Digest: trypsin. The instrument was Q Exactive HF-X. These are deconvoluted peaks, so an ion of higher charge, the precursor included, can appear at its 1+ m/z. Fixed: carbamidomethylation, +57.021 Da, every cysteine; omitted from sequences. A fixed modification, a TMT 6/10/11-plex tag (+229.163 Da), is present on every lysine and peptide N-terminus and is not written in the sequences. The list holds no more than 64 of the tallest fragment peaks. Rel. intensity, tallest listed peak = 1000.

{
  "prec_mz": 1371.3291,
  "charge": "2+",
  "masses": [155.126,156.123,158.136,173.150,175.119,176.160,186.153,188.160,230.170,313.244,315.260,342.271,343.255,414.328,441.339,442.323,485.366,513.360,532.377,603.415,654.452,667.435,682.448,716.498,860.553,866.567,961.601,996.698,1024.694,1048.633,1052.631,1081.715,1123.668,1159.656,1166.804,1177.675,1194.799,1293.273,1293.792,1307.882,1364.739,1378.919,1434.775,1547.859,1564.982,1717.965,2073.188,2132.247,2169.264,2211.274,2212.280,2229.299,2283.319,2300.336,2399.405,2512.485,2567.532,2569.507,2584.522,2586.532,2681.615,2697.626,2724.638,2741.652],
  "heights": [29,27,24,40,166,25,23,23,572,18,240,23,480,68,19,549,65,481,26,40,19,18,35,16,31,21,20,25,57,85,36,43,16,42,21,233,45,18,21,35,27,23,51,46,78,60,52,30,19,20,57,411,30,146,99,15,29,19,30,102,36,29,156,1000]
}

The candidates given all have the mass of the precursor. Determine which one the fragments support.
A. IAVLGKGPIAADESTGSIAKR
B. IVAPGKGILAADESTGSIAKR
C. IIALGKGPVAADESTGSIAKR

B = IVAPGKGILAADESTGSIAKR.

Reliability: 0.99
Marked peaks: 175.119 is y1; 230.170 is tag ion; 315.260 is a1; 343.255 is b1; 414.328 is a2; 442.323 is b2; 485.366 is a3; 513.360 is b3; 532.377 is y2; 603.415 is y3; 667.435 is b5; 682.448 is internal PGKGI; 716.498 is y4; 860.553 is y6; 961.601 is y7; 996.698 is a6; 1024.694 is b6; 1048.633 is y8; 1081.715 is b7; 1159.656 is y9-H2O; 1166.804 is a8; 1177.675 is y9; 1194.799 is b8; 1307.882 is b9; 1378.919 is b10; 1434.775 is y12; 1547.859 is y13; 1564.982 is b12; 1717.965 is y15; 2132.247 is y17; 2211.274 is y18-H2O; 2212.280 is y18-NH3; 2229.299 is y18; 2283.319 is y19-NH3; 2300.336 is y19; 2399.405 is y20; 2567.532 is b20; 2741.652 is precursor